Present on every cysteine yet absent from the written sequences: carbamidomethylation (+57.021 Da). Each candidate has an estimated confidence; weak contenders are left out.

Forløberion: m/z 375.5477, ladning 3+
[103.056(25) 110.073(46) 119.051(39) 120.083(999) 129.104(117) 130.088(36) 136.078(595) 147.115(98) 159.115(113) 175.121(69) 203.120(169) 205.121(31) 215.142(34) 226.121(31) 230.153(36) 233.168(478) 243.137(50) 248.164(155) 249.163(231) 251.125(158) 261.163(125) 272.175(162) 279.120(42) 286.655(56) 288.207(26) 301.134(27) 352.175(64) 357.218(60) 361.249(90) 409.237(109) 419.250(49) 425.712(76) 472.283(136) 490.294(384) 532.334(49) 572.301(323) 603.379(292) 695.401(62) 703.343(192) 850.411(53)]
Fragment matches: 136.078 -> Imm-Y, 159.115 -> a2+, 175.121 -> y1+, 288.207 -> y2+, 419.250 -> y3+, 532.334 -> y4+, 695.401 -> y5+
Candidate sequences:
1) SVDKYLMIR	99%
PTMs: none
Formula: C50H85N13O14S
Theoretical neutral mass: 1123.6060 Da
Precursor error: +13.6 ppm
Cleavages seen: 5 of 8
Taxon: Carnobacterium divergens
Residues the ladder does not order: S1-K4
Likely interfering peptide: YIFMYHPR (3+, m/z 376.19): 272.175 -> y2+, 409.237 -> y3+, 572.301 -> y4+, 703.343 -> y5+, 850.411 -> y6+

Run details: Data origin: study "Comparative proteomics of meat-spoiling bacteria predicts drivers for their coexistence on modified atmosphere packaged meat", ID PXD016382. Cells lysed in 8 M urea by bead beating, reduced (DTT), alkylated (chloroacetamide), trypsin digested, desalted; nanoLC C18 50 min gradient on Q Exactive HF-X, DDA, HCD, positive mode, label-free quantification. Experimental condition: material: bacterial cells; medium: meat simulation medium; time: exponential growth phase. Proteolysis: trypsin. Fragmentation was carried out by HCD, with Q Exactive HF-X as the instrument.